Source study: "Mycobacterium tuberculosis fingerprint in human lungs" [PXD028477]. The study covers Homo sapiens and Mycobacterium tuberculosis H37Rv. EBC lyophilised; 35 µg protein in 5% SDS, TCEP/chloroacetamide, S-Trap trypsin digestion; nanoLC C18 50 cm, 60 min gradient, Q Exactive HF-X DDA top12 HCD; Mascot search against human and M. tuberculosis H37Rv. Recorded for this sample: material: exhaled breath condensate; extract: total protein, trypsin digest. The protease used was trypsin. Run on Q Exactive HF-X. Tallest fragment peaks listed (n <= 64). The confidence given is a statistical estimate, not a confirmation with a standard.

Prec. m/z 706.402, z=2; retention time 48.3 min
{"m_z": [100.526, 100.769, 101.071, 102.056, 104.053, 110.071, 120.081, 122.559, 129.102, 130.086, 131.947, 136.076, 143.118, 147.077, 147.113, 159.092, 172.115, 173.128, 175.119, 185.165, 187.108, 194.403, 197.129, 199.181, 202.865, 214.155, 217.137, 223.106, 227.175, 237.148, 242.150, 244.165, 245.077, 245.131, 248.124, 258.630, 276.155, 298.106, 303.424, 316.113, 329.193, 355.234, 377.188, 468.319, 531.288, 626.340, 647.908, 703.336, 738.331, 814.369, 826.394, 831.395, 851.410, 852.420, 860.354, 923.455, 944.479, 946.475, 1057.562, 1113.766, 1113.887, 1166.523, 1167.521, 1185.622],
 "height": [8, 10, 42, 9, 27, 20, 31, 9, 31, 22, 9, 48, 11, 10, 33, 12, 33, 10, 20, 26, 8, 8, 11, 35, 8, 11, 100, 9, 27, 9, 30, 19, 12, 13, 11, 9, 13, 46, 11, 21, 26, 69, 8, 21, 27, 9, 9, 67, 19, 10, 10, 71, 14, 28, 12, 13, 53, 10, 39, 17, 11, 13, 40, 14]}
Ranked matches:
#1 LLQLLQGDTTPGR: 99%
PTMs: none; Explained intensity: 36%; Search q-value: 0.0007; From protein: Acylphosphatase (acyP, P9WQC9); Protein's organism: Mycobacterium tuberculosis; Precursor neutral mass: 1410.789 Da; Stretches of unproven order: G7-D8, P11-G12
Peak assignments: [(175.119, "y1"), (329.193, "y3"), (531.288, "y5"), (703.336, "y7"), (831.395, "y8"), (944.479, "y9"), (1057.562, "y10"), (1185.622, "y11"), (227.175, "b2"), (355.234, "b3"), (468.319, "b4"), (814.369, "y8-NH3"), (199.181, "a2"), (101.071, "imm. Q")]